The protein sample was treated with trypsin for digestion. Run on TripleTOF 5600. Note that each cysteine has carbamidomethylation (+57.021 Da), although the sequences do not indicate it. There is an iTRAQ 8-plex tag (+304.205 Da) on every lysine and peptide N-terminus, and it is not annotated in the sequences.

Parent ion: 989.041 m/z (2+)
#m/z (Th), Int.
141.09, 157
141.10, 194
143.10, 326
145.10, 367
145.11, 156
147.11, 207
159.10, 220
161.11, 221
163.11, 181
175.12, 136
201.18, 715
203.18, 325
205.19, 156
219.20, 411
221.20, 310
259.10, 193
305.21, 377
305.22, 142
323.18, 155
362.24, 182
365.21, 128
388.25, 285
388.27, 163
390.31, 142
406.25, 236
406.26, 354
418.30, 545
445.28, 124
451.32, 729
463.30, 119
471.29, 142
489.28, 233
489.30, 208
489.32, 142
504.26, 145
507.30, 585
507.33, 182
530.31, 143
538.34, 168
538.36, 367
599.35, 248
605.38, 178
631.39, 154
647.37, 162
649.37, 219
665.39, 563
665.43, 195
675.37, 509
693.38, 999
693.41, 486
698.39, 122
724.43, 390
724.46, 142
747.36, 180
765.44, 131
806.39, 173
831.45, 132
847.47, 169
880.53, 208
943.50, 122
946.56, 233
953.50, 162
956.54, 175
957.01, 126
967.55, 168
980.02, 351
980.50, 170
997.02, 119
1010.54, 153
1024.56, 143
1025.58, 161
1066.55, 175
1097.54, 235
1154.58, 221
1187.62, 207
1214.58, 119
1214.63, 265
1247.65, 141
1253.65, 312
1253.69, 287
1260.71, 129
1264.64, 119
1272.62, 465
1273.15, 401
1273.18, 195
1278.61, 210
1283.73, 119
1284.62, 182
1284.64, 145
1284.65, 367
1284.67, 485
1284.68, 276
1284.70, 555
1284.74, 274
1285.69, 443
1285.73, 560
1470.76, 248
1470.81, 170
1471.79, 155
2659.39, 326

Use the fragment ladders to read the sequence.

Since the precursor at m/z 989.041 has charge 2+, its neutral mass is 1976.067 Da.

y series, read from the C-terminus, starting from water plus a proton (19.018):
y1 451.32: +432.30 = K(+304.21)
y2 538.34: +87.02 = S
y3 724.43: +186.09 = W
y? 880.53: +156.10 = possibly R, or G + V (order not shown)
y? 967.55: +87.02 = S
y? 1024.56: +57.01 = G
y? 1187.62: +163.06 = Y
y? 1284.68: +97.06 = P
y? 1470.76: +186.08 = W
Mass difference, last y ion to MH+: 506.31 = perhaps T + T, after taking off the terminal +304.21

We read the b series from the N-terminus, starting from a proton (1.007):
b1 406.26: +405.25 = T with the terminal +304.21
b2 507.30: +101.04 = T
b3 693.38: +186.08 = W
b5 953.50: +260.12 = possibly L/I + M(+15.99), or P + Y (order not shown)
b6 1010.54: +57.04 = G
b8 1154.58: +144.04 = possibly G + S (order not shown)
b9 1253.65: +99.07 = V
Subtract the last b ion from the whole peptide (MH+, less water): 705.41 = an open gap

The complement of y 880.53 lies 57.03 from b 1154.58: G

So the match is TTWPYGSGVWSK, and its mass works out to 1976.062 Da.

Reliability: secure
Ions assigned:
406.26: b1
451.32: y1
489.30: b2-H2O
507.30: b2
538.34: y2
665.39: a3
675.37: b3-H2O
693.38: b3
724.43: y3
880.53: y5
953.50: b5
967.55: y6
980.02: prec-H2O++
1010.54: b6
1024.56: y7
1097.54: b7
1154.58: b8
1187.62: y8
1253.65: b9
1284.68: y9
1470.76: y10